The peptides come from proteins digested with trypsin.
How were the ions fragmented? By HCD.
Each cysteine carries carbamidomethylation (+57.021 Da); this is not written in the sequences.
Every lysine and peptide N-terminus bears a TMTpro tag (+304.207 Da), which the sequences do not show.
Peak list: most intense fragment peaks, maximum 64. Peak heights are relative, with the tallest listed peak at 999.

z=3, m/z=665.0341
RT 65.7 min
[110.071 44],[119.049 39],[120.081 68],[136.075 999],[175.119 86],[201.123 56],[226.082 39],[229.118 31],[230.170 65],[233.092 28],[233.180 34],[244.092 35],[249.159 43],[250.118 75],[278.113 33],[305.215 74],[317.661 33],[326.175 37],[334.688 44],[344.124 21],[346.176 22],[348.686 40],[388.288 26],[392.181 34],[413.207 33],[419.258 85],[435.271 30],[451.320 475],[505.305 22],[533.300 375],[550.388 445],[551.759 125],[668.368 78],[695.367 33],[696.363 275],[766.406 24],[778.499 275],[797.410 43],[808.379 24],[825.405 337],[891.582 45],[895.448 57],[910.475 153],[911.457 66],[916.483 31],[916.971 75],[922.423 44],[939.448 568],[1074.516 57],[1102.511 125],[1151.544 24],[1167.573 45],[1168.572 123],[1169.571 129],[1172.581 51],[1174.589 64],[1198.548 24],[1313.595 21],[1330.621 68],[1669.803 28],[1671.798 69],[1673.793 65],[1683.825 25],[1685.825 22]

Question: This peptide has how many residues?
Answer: Residues: 11.

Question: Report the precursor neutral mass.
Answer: Evaluating 3 × (m/z − 1.00728) gives 1992.080 Da.

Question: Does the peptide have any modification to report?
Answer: Negative.

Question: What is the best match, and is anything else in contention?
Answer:
1. NNYENYIDIVK: 0.99

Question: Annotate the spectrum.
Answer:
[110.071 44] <n/a>,[119.049 39] <n/a>,[120.081 68] <n/a>,[136.075 999] <imm Y>,[175.119 86] <n/a>,[201.123 56] <internal-ID-CO>,[226.082 39] <internal-EN-H2O>,[229.118 31] <internal-ID>,[230.170 65] <n/a>,[233.092 28] <n/a>,[233.180 34] <n/a>,[244.092 35] <internal-EN>,[249.159 43] <n/a>,[250.118 75] <internal-NY-CO>,[278.113 33] <internal-NY>,[305.215 74] <intact tag>,[317.661 33] <n/a>,[326.175 37] <n/a>,[334.688 44] <n/a>,[344.124 21] <n/a>,[346.176 22] <n/a>,[348.686 40] <n/a>,[388.288 26] <n/a>,[392.181 34] <internal-YID>,[413.207 33] <n/a>,[419.258 85] <b(1)>,[435.271 30] <n/a>,[451.320 475] <y(1)>,[505.305 22] <a(2)>,[533.300 375] <b(2)>,[550.388 445] <y(2)>,[551.759 125] <n/a>,[668.368 78] <a(3)>,[695.367 33] <n/a>,[696.363 275] <b(3)>,[766.406 24] <n/a>,[778.499 275] <y(4)>,[797.410 43] <a(4)>,[808.379 24] <b(4)-NH3>,[825.405 337] <b(4)>,[891.582 45] <y(5)>,[895.448 57] <n/a>,[910.475 153] <n/a>,[911.457 66] <a(5)>,[916.483 31] <n/a>,[916.971 75] <n/a>,[922.423 44] <b(5)-NH3>,[939.448 568] <b(5)>,[1074.516 57] <a(6)>,[1102.511 125] <b(6)>,[1151.544 24] <n/a>,[1167.573 45] <n/a>,[1168.572 123] <n/a>,[1169.571 129] <n/a>,[1172.581 51] <n/a>,[1174.589 64] <n/a>,[1198.548 24] <n/a>,[1313.595 21] <b(8)-NH3>,[1330.621 68] <b(8)>,[1669.803 28] <n/a>,[1671.798 69] <n/a>,[1673.793 65] <n/a>,[1683.825 25] <n/a>,[1685.825 22] <n/a>

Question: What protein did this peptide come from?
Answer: Polynucleotide 5'-hydroxyl-kinase NOL9 (NOL9, Q5SY16), residues 381 to 391.

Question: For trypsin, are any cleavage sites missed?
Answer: None.

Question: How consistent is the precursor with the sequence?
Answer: Calculation gives m/z 665.0344, hence an error of -0.4 ppm.

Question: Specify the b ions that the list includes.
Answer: b1, b2, b3, b4, b5, b6 and b8.